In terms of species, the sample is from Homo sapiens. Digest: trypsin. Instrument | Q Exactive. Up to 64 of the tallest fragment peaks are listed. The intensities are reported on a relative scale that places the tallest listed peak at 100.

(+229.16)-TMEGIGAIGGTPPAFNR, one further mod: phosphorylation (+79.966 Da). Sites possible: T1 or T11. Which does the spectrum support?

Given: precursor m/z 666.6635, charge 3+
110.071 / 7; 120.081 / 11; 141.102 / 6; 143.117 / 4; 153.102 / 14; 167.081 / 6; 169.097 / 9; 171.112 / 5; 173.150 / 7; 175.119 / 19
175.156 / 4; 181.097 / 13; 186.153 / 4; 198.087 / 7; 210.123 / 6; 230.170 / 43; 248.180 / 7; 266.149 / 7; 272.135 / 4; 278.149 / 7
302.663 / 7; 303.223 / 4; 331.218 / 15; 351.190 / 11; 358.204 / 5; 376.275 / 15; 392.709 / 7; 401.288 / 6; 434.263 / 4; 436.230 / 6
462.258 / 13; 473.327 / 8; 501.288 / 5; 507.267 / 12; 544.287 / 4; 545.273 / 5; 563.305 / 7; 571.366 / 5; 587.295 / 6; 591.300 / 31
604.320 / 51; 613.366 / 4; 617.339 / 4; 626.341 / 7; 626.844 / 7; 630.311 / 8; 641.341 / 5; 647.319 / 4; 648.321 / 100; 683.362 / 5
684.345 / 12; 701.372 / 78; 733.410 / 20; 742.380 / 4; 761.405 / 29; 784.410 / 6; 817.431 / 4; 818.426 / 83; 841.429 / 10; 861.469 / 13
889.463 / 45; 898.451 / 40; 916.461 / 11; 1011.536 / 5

b4 at 648.321, b6 at 818.426 and b7 at 889.463 will fit T11 but will not fit T1. T11 is the site: (+229.16)-TMEGIGAIGGT(+79.97)PPAFNR.

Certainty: secure
Peak identities: immonium F at 120.081, internal PA-28 at 141.102, internal GI-28 at 143.117, internal PA at 169.097, internal GI at 171.112, y1 at 175.119, intact tag at 230.170, internal PPA at 266.149, y2-17 at 272.135, y5^2+ at 302.663, a1 at 303.223, b1 at 331.218, y6^2+ at 351.190, y7-98^2+ at 392.709, a2 at 434.263, y3 at 436.230, b2 at 462.258, y4 at 507.267, a3 at 563.305, y5-17 at 587.295, b3 at 591.300, y5 at 604.320, y13-98^2+ at 626.844, b4-18 at 630.311, b4 at 648.321, y6-17 at 684.345, y6 at 701.372, a5 at 733.410, b5 at 761.405, y7-98 at 784.410, b6 at 818.426, y8-98 at 841.429, a7 at 861.469, b7 at 889.463, y9-98 at 898.451, y10-98 at 1011.536